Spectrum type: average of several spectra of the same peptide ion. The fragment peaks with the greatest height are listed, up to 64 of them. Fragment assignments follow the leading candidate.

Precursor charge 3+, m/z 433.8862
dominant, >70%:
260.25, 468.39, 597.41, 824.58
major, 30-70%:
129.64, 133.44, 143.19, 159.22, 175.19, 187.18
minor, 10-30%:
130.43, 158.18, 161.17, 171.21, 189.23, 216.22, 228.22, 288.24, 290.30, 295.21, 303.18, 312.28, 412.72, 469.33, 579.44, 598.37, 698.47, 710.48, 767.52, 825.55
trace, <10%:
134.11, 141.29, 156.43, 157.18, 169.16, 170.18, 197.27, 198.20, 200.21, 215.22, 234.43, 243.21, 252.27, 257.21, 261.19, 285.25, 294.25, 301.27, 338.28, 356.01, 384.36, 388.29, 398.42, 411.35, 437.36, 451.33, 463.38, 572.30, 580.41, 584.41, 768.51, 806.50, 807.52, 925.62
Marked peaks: y1 (175.19); y2 (312.28); y3 (411.35); y4 (468.39); y5 (597.41); y6 (710.48); y6^2 (356.01); y7 (767.52); y7^2 (384.36); y8 (824.58); y8^2 (412.72); y9 (925.62); y9^2 (463.38); b2 (288.24); y1-NH3 (158.18); y2-H2O (294.25); y2-NH3 (295.21); y4-NH3 (451.33); y5-H2O (579.44); y8-H2O (806.50); y8-NH3 (807.52); b6-H2O (572.30); a2 (260.25); W immonium (159.22); y4+i (469.33); y5+i (598.37); y7+i (768.51); y8+i (825.55)
Proposed sequence: TWSTGGIEGVHR - confident
Calculated mass: 1298.6367 Da | Share of listed intensity explained: 61% | Bond coverage: 10 of 11

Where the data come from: The sample material stems from Zea mays. Frag. method: HCD. Fragment tolerance: 0.5 m/z.